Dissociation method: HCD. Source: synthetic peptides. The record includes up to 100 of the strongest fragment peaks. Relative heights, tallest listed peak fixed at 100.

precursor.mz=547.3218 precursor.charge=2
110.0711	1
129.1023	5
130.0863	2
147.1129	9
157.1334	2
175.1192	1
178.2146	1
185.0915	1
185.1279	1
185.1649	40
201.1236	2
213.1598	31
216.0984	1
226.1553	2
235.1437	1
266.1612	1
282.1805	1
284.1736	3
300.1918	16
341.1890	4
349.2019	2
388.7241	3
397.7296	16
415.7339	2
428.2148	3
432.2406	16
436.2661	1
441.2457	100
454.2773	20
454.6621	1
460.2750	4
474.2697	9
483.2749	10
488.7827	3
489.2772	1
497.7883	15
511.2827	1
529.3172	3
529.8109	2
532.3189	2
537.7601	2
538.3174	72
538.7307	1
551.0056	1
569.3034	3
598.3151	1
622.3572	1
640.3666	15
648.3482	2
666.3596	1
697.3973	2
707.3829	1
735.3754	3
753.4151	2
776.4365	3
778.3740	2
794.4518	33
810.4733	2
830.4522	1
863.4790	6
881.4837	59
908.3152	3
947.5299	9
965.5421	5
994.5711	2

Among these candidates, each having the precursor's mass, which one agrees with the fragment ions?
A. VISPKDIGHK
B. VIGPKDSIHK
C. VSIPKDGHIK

VISPKDIGHK, choice A.

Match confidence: 99%
Ion assignments: immonium H 110.0711, y1-18 129.1023, y1-17 130.0863, y1 147.1129, internal-SP 185.0915, a2 185.1649, internal-IS 201.1236, b2 213.1598, internal-PK 226.1553, y2-18 266.1612, b3-18 282.1805, y2 284.1736, b3 300.1918, y6^2 349.2019, y7-18^2 388.7241, y7^2 397.7296, internal-SPKD 428.2148, y8-18^2 432.2406, y4-18 436.2661, y8^2 441.2457, y4 454.2773, b9^2 474.2697, y9-18^2 488.7827, y9-17^2 489.2772, y9^2 497.7883, parent-18^2 538.3174, y5 569.3034, b6-18 622.3572, b6 640.3666, internal-PKDIGH 648.3482, y6 697.3973, y7-18 776.4365, y7 794.4518, b8 810.4733, y8-18 863.4790, y8 881.4837, b9 947.5299, y9 994.5711